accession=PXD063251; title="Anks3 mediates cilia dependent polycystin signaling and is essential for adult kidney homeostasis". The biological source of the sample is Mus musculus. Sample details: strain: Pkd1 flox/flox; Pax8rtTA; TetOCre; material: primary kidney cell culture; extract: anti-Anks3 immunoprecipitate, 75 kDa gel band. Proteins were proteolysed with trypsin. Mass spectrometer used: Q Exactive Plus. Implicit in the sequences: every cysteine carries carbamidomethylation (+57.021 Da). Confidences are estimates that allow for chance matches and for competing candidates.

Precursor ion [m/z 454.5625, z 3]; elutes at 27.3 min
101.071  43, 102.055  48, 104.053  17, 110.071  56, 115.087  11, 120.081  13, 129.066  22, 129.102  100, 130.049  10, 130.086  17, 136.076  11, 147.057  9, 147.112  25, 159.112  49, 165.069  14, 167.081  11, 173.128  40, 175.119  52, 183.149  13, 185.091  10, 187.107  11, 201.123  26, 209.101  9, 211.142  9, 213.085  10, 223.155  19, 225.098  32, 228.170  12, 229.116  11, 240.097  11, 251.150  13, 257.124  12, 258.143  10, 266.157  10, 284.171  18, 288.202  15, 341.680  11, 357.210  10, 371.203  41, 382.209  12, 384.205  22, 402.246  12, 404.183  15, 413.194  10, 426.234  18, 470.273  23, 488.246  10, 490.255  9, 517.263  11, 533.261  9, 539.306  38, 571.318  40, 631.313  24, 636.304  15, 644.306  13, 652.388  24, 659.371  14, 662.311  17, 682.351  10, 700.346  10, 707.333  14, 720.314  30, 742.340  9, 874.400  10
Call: KVEMSSETVSHK [99%]
Mods: none; Matched intensity: 37%; Bonds covered: 8 of 11; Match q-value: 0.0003; Protein's organism: Mus musculus
Peak labels:
y1-H2O: 129.102
immonium H: 110.071
immonium E: 102.055
y3: 371.203
y5: 571.318
y1: 147.112
y4: 470.273
y2: 284.171
b6: 662.311
y1-NH3: 130.086
immonium M: 104.053
b6-H2O: 644.306
b2: 228.170
y6-H2O 2+: 341.680
y6-H2O: 682.351
b3: 357.210
b8-H2O: 874.400
b2-NH3: 211.142